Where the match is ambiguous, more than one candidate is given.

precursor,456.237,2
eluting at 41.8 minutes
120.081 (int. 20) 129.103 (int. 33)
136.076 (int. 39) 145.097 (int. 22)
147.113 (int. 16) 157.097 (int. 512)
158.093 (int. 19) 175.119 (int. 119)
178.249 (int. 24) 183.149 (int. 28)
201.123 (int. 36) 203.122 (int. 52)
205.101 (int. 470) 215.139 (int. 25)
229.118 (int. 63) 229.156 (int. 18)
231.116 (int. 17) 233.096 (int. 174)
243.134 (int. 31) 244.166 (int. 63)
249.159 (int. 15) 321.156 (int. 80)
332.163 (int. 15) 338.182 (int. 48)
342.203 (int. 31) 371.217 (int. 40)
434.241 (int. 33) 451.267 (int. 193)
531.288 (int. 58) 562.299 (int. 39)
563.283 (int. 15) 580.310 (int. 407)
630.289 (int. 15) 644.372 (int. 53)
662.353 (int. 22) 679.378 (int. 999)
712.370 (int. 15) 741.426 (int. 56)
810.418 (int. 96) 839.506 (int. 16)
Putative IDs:
1) TMVELYR: 99%
Chemical formula: C40H66N10O12S
Explained intensity: 75%
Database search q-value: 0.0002
Annotation: {"679.378": "y5+", "205.101": "a2+", "580.310": "y4+", "451.267": "y3+", "233.096": "b2+", "175.119": "y1+", "810.418": "y6+", "321.156": "y2-NH3+", "229.118": "int. VE", "203.122": "int. MV-CO", "338.182": "y2+", "136.076": "immonium Y", "562.299": "y4-H2O+", "201.123": "int. VE-CO", "434.241": "y3-NH3+", "243.134": "int. EL", "342.203": "int. VEL", "215.139": "int. EL-CO", "662.353": "y5-NH3+", "158.093": "y1-NH3+", "231.116": "int. MV", "563.283": "y4-NH3+", "332.163": "b3+"}

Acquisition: Species of origin: Moorella thermoacetica ATCC 39073. Conditions of this sample: strain: ATCC 39073. Digestion was done with trypsin. Mass spectrometer: Orbitrap Fusion Lumos. Fragmentation method: HCD.